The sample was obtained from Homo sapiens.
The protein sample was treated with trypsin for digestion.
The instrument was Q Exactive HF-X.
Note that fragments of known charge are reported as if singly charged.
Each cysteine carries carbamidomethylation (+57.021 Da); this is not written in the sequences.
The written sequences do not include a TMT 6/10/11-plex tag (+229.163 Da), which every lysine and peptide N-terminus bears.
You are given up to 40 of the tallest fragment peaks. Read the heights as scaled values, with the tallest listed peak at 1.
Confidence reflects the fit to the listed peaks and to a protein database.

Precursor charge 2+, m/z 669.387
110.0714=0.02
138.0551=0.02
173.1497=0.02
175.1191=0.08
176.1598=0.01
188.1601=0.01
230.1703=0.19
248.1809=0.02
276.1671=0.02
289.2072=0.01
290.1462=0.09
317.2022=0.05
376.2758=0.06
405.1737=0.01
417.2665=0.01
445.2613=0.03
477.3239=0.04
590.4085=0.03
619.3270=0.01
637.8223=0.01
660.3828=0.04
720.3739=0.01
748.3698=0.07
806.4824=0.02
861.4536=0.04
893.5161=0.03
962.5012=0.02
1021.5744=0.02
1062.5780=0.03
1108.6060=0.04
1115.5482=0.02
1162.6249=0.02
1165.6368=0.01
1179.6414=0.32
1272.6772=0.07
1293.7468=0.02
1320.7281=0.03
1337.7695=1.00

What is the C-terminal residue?
That is lysine (K).

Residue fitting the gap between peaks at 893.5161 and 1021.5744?
The step is 128.0583; glutamine (Q) has residue mass 128.0586 and matches it.

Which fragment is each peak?
376.2758 = y1, 477.3239 = y2, 590.4085 = y3, 806.4824 = y5, 893.5161 = y6, 1021.5744 = y7, 317.2022 = b1, 445.2613 = b2, 619.3270 = b4, 748.3698 = b5, 861.4536 = b6, 962.5012 = b7, 289.2072 = a1, 417.2665 = a2, 720.3739 = a5, 660.3828 = precursor-H2O++, 1337.7695 = precursor, 230.1703 = intact tag

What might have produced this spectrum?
{"SQSSELTK": "99%"}

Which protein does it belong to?
HBS1-like protein (HBS1L, Q9Y450), residues 456 to 463.

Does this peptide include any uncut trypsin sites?
Missed cleavages: none.

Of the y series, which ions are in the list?
y1, y2, y3, y5, y6 and y7.